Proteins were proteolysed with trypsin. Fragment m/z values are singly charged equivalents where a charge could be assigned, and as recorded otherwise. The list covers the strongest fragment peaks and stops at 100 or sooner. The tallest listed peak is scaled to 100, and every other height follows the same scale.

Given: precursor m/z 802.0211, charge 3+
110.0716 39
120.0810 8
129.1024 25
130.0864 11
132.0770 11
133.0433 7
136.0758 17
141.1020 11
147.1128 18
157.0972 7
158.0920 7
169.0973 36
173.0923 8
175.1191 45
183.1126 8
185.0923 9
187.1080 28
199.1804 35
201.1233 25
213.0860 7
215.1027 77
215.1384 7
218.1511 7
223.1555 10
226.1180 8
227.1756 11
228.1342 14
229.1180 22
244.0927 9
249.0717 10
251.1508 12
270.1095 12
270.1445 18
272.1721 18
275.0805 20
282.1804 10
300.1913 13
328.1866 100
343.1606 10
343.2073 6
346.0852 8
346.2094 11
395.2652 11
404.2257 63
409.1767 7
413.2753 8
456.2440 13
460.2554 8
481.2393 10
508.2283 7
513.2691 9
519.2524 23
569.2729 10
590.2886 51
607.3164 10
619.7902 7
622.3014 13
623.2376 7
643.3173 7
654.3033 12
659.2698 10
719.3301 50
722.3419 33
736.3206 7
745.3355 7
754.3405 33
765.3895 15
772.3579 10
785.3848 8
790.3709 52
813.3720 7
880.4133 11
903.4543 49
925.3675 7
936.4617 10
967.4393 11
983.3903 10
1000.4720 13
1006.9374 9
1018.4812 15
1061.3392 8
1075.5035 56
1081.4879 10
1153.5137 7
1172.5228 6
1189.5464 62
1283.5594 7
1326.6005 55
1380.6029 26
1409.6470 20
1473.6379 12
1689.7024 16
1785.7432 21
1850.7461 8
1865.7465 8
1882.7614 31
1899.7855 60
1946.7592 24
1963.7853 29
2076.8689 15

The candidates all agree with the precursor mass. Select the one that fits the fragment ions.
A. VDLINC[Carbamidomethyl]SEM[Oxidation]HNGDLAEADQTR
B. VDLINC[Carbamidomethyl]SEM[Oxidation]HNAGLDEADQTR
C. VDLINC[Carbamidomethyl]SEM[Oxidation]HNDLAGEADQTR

A, sequence VDLINC[Carbamidomethyl]SEM[Oxidation]HNGDLAEADQTR. Compare the matched b and y ions: 18 for A, 15 for B and 15 for C.

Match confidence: 99%
Peak annotations: 175.12: y_1+ +R, 404.23: y_3+ +QT, 519.25: y_4+ +D, 590.29: y_5+ +A, 719.33: y_6+ +E, 790.37: y_7+ +A, 903.45: y_8+ +L, 1018.48: y_9+ +D, 1075.50: y_10+ +G, 1189.55: y_11+ +N, 1326.60: y_12+ +H, 1473.64: y_13+ +M[Oxidation], 1689.70: y_15+ +SE, 925.37: y_16++ +C[Carbamidomethyl], 1963.79: y_17+ +N, 2076.87: y_18+ +I, 215.10: b_2+ +VD, 328.19: b_3+ +L, 158.09: y_1-NH3+, 772.36: y_7-H2O+, 1000.47: y_9-H2O+, 1172.52: y_11-NH3+, 1409.65: y_13-CH4SO+, 1785.74: y_16-CH4SO+, 1899.79: y_17-CH4SO+, 1946.76: y_17-NH3+, 187.11: a_2+, 300.19: a_3+, 199.18: int. LI-CO, 201.12: int. DL-CO, 227.18: int. LI, 228.13: int. IN, 229.12: int. DL, 244.09: int. DQ, 275.08: int. NC[Carbamidomethyl], 456.24: int. DLIN, 110.07: H immonium, 133.04: C(cam) immonium